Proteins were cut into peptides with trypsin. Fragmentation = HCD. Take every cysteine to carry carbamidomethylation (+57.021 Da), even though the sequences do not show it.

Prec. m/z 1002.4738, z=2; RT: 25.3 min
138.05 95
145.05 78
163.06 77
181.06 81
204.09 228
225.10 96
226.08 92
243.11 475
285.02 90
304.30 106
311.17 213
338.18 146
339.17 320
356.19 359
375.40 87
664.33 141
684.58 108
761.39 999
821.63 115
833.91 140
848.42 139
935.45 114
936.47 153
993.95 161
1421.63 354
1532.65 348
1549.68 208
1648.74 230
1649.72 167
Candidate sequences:
  QNIVQGGENESSPPSTTMK (confidence 90%)
Modified residues: none; Chemical formula: C81H134N24O33S; Theoretical neutral mass: 2002.9266 Da; Precursor error: +3.2 ppm; Matched intensity: 65%; Bonds covered: 7 of 18; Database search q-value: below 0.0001; Neutral mass: 2002.933 Da; Residues the ladder does not order: Q1-N2, Q5-E10, P14-K19
Peaks accounted for:
138.05 95 none
145.05 78 none
163.06 77 none
181.06 81 none
204.09 228 none
225.10 96 b(2)-H2O
226.08 92 b(2)-NH3
243.11 475 b(2)
285.02 90 none
304.30 106 none
311.17 213 none
338.18 146 b(3)-H2O
339.17 320 b(3)-NH3
356.19 359 b(3)
375.40 87 none
664.33 141 y(6)
684.58 108 none
761.39 999 y(7)
821.63 115 none
833.91 140 none
848.42 139 y(8)
935.45 114 y(9)
936.47 153 none
993.95 161 precursor-NH3++
1421.63 354 none
1532.65 348 y(15)-NH3
1549.68 208 y(15)
1648.74 230 y(16)
1649.72 167 none